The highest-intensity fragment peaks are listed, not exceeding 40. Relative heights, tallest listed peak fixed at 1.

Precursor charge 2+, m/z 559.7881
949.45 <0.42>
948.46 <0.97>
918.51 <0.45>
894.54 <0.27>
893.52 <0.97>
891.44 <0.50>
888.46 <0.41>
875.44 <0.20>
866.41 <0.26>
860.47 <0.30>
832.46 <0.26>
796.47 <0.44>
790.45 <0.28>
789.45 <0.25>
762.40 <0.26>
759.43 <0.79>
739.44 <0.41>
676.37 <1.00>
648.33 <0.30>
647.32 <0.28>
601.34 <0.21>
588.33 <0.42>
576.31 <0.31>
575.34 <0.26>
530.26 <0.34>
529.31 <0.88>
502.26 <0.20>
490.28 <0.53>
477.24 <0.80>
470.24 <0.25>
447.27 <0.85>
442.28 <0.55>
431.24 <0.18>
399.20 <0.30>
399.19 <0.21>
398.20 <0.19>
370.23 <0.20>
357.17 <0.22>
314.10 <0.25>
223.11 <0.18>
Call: [Carbamidomethyl]-LGEWVGLC[Carbamidomethyl]K (0.80) / other (0.20)
Ion assignments:
357.17: b3
477.24: y4
576.31: y5
762.40: y6
891.44: y7
948.46: y8

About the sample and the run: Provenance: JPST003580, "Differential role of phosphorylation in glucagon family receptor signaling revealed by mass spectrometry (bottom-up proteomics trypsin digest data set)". The sample originates from Homo sapiens. Digestion enzyme: trypsin.